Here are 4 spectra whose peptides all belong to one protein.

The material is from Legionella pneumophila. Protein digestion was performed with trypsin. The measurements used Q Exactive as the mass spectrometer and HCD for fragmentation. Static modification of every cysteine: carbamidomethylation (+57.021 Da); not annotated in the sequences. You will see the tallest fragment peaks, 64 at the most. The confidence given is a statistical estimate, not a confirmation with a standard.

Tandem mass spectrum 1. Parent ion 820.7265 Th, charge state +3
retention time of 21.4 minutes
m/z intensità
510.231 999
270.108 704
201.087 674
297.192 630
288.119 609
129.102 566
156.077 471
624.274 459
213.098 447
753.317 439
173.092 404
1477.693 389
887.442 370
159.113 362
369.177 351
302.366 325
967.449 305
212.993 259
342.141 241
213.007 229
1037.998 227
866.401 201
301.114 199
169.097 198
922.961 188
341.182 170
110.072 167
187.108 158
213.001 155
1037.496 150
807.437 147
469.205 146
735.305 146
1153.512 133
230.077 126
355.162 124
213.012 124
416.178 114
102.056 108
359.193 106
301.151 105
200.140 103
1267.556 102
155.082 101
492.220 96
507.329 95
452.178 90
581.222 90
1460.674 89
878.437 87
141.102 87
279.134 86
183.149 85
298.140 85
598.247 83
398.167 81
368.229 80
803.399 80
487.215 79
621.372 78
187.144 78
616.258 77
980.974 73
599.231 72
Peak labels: 156.077 = y1, 213.098 = y2, 342.141 = y3, 510.231 = y5, 624.274 = y6, 753.317 = y7, 866.401 = y8, 967.449 = y9, 1153.512 = y11, 1267.556 = y12, 1477.693 = y14, 803.399 = y15 2+, 887.442 = y17 2+, 922.961 = y18 2+, 1037.496 = y20 2+, 201.087 = b2, 288.119 = b3, 616.258 = b6, 492.220 = y5-H2O, 735.305 = y7-H2O, 1460.674 = y14-NH3, 878.437 = y17-H2O 2+, 270.108 = b3-H2O, 369.177 = b4-H2O, 598.247 = b6-H2O, 599.231 = b6-NH3, 173.092 = a2, 141.102 = internal-AP-CO, 159.113 = internal-SV-CO, 169.097 = internal-AP, 187.108 = internal-SV, 200.140 = internal-AK, 230.077 = internal-ND, 297.192 = internal-PAK, 298.140 = internal-PAE, 301.114 = internal-NDA, 301.151 = internal-SVN, 355.162 = internal-DAPA, 368.229 = internal-APAK, 398.167 = internal-NDAP, 416.178 = internal-SVND, 507.329 = internal-PAKPI, 621.372 = internal-PAKPIN, 102.056 = Imm-E, 110.072 = Imm-H, 1037.998 = y20 2+ 13C
Likeliest peptide: AESVNDAPAKPINGETIENPAEGH
ID confidence: 0.99

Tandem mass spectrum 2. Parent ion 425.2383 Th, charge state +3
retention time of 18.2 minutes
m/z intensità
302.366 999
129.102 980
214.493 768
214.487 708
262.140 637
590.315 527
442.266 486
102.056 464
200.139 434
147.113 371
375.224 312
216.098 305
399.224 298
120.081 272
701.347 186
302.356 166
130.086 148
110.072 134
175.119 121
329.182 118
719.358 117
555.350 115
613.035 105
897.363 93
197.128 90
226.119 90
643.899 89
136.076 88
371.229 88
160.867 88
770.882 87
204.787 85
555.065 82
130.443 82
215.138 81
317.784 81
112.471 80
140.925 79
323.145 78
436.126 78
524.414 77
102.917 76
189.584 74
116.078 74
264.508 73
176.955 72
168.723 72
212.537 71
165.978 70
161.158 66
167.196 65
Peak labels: 147.113 = y1, 262.140 = y2, 375.224 = y3, 590.315 = y5, 719.358 = y6, 200.139 = b2, 329.182 = b3, 442.266 = b4, 555.350 = b5, 129.102 = y1-H2O, 130.086 = y1-NH3, 701.347 = y6-H2O, 371.229 = internal-KEI, 102.056 = Imm-E
Likeliest peptide: AKEILETNIDK
ID confidence: 0.99

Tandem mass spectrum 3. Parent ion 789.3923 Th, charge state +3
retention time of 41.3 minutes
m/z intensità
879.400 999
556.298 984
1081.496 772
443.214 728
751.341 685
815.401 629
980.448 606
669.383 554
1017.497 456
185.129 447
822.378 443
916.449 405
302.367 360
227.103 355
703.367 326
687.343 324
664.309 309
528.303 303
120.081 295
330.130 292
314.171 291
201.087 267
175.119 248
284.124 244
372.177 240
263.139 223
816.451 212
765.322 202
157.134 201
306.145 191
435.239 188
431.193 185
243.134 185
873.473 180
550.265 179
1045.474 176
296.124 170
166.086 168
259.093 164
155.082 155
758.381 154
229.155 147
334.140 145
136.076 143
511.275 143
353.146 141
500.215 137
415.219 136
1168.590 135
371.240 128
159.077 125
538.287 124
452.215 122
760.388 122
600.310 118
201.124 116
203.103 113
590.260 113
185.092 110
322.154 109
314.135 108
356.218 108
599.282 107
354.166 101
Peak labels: 175.119 = y1, 322.154 = y2, 435.239 = y3, 550.265 = y4, 664.309 = y5, 751.341 = y6, 822.378 = y7, 879.400 = y8, 980.448 = y9, 1081.496 = y10, 185.129 = b2, 314.171 = b3, 443.214 = b4, 556.298 = b5, 669.383 = b6, 816.451 = b7, 873.473 = b8, 371.240 = y3-CH4SO, 600.310 = y5-CH4SO, 687.343 = y6-CH4SO, 758.381 = y7-CH4SO, 815.401 = y8-CH4SO, 916.449 = y9-CH4SO, 1017.497 = y10-CH4SO, 538.287 = b5-H2O, 1168.590 = b11-H2O, 157.134 = a2, 415.219 = a4, 528.303 = a5, 155.082 = internal-GP, 159.077 = internal-TG, 185.092 = internal-TT-H2O, 201.087 = internal-AE, 201.124 = internal-VT, 203.103 = internal-TT, 227.103 = internal-PE, 243.134 = internal-EL, 259.093 = internal-EE, 284.124 = internal-GPE, 296.124 = internal-PES-H2O, 314.135 = internal-PES, 330.130 = internal-AEE, 354.166 = internal-EEL-H2O, 356.218 = internal-ELI, 372.177 = internal-EEL, 431.193 = internal-FGPE, 120.081 = Imm-F
Likeliest peptide: IAEELIFGPESVTTGASNDIM[Oxidation]R
ID confidence: 0.99

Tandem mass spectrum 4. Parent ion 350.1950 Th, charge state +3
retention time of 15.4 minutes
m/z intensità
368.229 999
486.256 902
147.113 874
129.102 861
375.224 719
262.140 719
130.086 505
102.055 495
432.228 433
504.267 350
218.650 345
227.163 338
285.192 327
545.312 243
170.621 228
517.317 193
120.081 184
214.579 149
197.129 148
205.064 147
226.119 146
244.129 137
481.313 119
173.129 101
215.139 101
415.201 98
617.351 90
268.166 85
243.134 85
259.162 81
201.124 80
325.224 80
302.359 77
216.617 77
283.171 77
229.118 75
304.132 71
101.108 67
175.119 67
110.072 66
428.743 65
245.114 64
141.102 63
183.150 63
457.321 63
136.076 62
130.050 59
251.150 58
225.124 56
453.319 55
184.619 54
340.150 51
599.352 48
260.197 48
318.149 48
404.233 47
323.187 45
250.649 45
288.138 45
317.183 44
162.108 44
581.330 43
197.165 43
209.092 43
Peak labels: 147.113 = y1, 262.140 = y2, 375.224 = y3, 504.267 = y4, 617.351 = y5, 285.192 = b3, 432.228 = b4, 216.617 = b4 2+, 545.312 = b5, 129.102 = y1-H2O, 130.086 = y1-NH3, 244.129 = y2-H2O, 245.114 = y2-NH3, 486.256 = y4-H2O, 268.166 = b3-NH3, 368.229 = b4-CH4SO, 415.201 = b4-NH3, 481.313 = b5-CH4SO, 101.108 = a1, 404.233 = a4, 517.317 = a5, 201.124 = internal-LD-CO, 205.064 = internal-GM[Oxidation], 215.139 = internal-IE-CO, 225.124 = internal-IE-H2O, 229.118 = internal-LD, 243.134 = internal-IE, 304.132 = internal-VGM[Oxidation], 318.149 = internal-GM[Oxidation]I, 102.055 = Imm-E
Likeliest peptide: KVGM[Oxidation]IELDK
ID confidence: 0.99

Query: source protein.
ATP-dependent zinc metalloprotease FtsH (ftsH, A0AAN5T7W4).

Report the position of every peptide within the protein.
KVGMIELDK (383-391), IAEELIFGPESVTTGASNDIMR (478-499), AKEILETNIDK (563-573), AESVNDAPAKPINGETIENPAEGH (616-639).

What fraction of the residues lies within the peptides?
66 of its 639 residues (10%).